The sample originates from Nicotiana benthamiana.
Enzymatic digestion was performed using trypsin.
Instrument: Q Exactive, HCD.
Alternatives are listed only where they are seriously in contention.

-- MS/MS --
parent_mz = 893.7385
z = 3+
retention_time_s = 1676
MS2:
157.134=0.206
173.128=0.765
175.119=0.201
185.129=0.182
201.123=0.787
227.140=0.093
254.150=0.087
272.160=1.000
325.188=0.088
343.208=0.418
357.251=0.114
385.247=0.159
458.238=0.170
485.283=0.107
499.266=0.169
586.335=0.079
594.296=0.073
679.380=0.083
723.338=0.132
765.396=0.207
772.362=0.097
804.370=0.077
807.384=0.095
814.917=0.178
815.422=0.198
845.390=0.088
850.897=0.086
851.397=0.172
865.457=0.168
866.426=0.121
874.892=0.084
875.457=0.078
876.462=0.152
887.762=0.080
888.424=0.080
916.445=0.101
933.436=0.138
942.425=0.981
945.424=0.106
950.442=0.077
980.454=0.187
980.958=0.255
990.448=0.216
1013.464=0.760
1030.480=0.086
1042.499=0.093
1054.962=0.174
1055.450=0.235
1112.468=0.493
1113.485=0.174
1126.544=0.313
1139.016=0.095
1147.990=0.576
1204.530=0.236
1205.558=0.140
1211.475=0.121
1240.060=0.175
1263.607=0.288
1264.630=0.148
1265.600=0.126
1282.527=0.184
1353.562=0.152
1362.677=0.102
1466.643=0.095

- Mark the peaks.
  157.134	LA-CO internal
173.128	a2
175.119	y1
185.129	LA internal
201.123	b2
254.150	b3-H2O
272.160	b3
343.208	y3
357.251	a4
385.247	b4
458.238	y4
845.390	y8
942.425	y9
990.448	y18²⁺
1013.464	y10
1054.962	y19²⁺
1055.450	b10-H2O
1112.468	y20²⁺
1126.544	y11
1147.990	y21²⁺
1204.530	b23²⁺
1240.060	y23²⁺
1263.607	y12
1362.677	y13

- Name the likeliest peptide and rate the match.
  SLALADEDEEEDVHLAPNSADDAPR
Match probability: 99%